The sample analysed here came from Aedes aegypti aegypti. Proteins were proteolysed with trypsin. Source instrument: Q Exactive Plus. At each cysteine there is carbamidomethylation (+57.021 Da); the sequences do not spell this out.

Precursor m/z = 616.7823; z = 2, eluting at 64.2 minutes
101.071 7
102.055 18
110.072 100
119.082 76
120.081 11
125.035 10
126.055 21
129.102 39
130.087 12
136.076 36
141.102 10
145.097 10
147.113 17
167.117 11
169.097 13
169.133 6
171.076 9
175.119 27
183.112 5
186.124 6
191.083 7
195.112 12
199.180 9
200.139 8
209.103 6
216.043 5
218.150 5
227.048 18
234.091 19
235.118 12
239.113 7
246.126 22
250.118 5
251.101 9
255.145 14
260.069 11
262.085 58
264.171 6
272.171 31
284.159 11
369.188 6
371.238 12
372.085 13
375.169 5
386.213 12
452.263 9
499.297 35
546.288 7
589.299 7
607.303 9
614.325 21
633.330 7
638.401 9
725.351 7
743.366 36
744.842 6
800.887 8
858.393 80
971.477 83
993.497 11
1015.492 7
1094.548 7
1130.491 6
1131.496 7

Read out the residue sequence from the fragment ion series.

Since the precursor at m/z 616.7823 has charge 2+, its neutral mass is 1231.550 Da.

Here is the y series, read from the C-terminus and starting from water plus a proton (19.018):
y1 175.119: +156.101 = R
y2 272.171: +97.052 = P
y3 386.213: +114.042 = N
y4 499.297: +113.084 = L/I
y5 614.325: +115.028 = D
y6 743.366: +129.041 = E
y7 858.393: +115.027 = D
y8 971.477: +113.084 = L/I
Delta (MH+ - last y): 261.08 = a mass that would fit C(+57.02) + T, or M(+15.99) + N

For the b series, read from the N-terminus and start from a proton (1.007):
b2 262.085: +261.078 = a mass that would fit C(+57.02) + T, or M(+15.99) + N
b3 375.169: +113.084 = L/I

Result: [261.078 Da]LDEDLNPR, incomplete where a mass is shown. Leu and Ile weigh the same, so both are written L.

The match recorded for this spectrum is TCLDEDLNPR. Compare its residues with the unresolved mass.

TC[Carbamidomethyl] weighs 261.078, for the gap of 261.078.
Total: 1231.550 Da calculated, 1231.550 Da from the precursor.

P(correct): 99%
Identified fragments: Imm-E = 102.055, y1 = 175.119, a2 = 234.091, y2-NH3 = 255.145, b2 = 262.085, y2 = 272.171, y3-NH3 = 369.188, b3 = 375.169, y3 = 386.213, y4 = 499.297, y5 = 614.325, y6-H2O = 725.351, y6 = 743.366, y7 = 858.393, y8 = 971.477